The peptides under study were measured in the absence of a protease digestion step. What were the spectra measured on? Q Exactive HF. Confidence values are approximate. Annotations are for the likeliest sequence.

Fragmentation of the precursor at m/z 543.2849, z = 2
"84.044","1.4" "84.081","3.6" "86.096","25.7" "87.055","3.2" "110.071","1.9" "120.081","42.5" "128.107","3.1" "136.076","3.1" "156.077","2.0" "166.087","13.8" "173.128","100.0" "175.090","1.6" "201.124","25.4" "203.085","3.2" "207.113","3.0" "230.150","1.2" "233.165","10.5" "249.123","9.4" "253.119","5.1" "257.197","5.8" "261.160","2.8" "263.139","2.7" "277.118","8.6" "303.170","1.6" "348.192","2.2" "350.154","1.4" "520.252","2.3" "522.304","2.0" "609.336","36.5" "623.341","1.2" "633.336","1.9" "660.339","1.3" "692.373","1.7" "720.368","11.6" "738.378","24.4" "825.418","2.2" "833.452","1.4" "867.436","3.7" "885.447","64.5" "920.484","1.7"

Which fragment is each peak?
166.087 is y1 +F | 253.119 is y2 +S | 522.304 is y4 +RL | 609.336 is y5 +S | 738.378 is y6 +E | 885.447 is y7 +F | 201.124 is b2 +SI | 348.192 is b3 +F | 720.368 is b6 +ESR | 833.452 is b7 +L | 920.484 is b8 +S | 867.436 is y7-H2O | 173.128 is a2 | 692.373 is a6 | 233.165 is internal IF-CO | 249.123 is internal FE-CO | 261.160 is internal IF | 277.118 is internal FE | 520.252 is internal FESR | 84.044 is immonium E-H2O | 86.096 is immonium L/I | 120.081 is immonium F

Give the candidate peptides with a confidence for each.
SIFESRLSF, 99%